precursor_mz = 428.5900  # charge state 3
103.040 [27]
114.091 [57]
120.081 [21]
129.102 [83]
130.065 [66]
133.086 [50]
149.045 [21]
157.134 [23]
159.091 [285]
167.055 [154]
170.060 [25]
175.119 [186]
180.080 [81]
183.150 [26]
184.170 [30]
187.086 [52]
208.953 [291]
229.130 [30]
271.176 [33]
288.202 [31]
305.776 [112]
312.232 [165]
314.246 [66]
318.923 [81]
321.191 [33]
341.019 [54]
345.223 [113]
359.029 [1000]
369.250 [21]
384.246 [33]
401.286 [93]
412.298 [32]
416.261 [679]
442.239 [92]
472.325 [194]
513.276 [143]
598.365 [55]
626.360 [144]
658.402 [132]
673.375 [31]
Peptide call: GRLDALWALLR - 0.99
Molecular formula: C59H98N18O14 | From protein: Anthrax toxin receptor 2 (ANTXR2, P58335) | Organism: Homo sapiens | Precursor neutral mass: 1282.748 Da | Order not fixed by the main ion series: G1-D4
Fragment ions: {"y1": 175.119, "y2": 288.202, "y3": 401.286, "y4": 472.325, "y5": 658.402, "b4": 442.239, "b5": 513.276, "b6": 626.360, "y2-NH3": 271.176, "y5-NH3++": 321.191, "a6": 598.365, "imm. W": 159.091}

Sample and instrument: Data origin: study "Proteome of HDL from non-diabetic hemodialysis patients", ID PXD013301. Organism: Homo sapiens. Experimental condition: material: HDL from plasma; clinical group: healthy control (potential kidney donor). Enzyme: trypsin. Spectra were acquired on Q Exactive.